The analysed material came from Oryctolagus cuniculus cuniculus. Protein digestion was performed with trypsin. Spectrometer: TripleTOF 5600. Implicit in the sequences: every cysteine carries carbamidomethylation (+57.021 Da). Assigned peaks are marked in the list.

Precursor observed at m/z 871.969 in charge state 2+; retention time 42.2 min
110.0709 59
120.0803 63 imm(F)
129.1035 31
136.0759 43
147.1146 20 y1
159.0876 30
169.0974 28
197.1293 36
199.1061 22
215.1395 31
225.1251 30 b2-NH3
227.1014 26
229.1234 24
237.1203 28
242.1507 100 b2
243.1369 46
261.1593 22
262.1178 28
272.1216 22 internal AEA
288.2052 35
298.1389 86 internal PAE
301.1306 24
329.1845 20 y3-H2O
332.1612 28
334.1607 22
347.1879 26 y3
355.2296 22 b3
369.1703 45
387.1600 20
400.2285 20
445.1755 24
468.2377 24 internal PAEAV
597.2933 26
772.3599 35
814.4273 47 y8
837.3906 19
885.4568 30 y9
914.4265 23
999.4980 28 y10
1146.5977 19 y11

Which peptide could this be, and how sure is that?
LQIEIFNAPAEAVEAK [near certain]

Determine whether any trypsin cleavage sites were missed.
The peptide contains none.

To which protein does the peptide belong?
Uteroglobin (Q8WMS2), residues 44 to 59.

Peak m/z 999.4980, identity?
The ion at m/z 999.4980 is y10, corresponding to the last 10 residues (NAPAEAVEAK), charge 1+.